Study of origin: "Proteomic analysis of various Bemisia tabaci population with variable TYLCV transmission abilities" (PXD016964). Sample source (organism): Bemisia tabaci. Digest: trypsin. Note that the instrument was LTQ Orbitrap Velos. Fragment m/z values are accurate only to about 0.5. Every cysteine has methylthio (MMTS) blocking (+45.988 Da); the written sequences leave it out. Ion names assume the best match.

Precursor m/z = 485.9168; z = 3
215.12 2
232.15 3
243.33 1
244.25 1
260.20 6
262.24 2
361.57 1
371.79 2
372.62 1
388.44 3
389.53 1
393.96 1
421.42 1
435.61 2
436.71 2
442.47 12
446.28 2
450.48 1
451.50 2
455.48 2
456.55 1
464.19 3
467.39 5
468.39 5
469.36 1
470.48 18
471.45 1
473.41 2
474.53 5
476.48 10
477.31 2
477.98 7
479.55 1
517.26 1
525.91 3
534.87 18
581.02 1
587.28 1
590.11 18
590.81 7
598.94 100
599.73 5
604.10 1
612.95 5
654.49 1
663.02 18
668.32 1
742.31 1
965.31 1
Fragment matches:
* 260.20 = b2
* 388.44 = b3
* 435.61 = b7^2
* 442.47 = y11^3
* 470.48 = y8^2
* 525.91 = y9-H2O^2
* 534.87 = y9^2
* 590.11 = y10-H2O^2
* 598.94 = y10^2
* 612.95 = b10^2
* 663.02 = y11^2
Candidate: MKQEPVRPEEGR 99%
Modifications: none
Precursor mass error: -1.0 ppm
Matched intensity: 69%
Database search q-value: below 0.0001
Observed mass: 1454.729 Da